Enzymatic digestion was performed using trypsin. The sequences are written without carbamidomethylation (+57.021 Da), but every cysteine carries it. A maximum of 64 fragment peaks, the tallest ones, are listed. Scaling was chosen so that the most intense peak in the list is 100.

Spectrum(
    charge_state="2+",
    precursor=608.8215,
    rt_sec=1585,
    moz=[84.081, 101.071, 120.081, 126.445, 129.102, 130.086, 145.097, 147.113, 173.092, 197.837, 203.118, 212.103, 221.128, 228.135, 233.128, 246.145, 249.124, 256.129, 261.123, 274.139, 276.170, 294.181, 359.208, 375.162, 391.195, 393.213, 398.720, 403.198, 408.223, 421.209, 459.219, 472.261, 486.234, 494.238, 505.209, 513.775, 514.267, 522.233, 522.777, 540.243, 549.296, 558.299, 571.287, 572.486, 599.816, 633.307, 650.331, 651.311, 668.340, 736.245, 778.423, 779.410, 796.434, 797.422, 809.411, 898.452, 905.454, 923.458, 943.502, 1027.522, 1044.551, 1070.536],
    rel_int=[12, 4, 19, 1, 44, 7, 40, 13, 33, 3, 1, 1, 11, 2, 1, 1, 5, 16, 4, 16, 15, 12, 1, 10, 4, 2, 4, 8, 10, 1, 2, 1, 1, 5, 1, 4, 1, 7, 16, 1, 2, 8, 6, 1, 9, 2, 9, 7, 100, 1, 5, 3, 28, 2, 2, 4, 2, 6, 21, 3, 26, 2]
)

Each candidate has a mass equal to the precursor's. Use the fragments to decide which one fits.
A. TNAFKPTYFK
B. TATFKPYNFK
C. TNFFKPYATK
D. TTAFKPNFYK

B fits best. Series b and y, matched ions: 5 for A, 19 for B, 4 for C and 12 for D.

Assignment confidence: 0.99
Fragment ions: {"84.08": "K-NH3 immonium", "120.08": "F immonium", "129.10": "y1-H2O", "130.09": "y1-NH3", "145.10": "a2", "147.11": "y1", "173.09": "b2", "221.13": "int(TF-CO)", "233.13": "int(PY-CO)", "246.15": "a3", "249.12": "int(TF)", "256.13": "b3-H2O", "261.12": "int(PY)", "274.14": "b3", "276.17": "y2-H2O", "294.18": "y2", "391.20": "y3-NH3", "393.21": "a4", "398.72": "y6^2", "403.20": "b4-H2O", "408.22": "y3", "421.21": "b4", "472.26": "y7^2", "513.78": "y8-H2O^2", "514.27": "y8-NH3^2", "522.23": "int(PYNF)", "522.78": "y8^2", "549.30": "b5", "558.30": "y9^2", "571.29": "y4", "599.82": "prec-H2O^2", "651.31": "y5-NH3", "668.34": "y5", "779.41": "y6-NH3", "796.43": "y6", "809.41": "b7", "905.45": "b8-H2O", "923.46": "b8", "943.50": "y7", "1027.52": "y8-NH3", "1044.55": "y8", "1070.54": "b9"}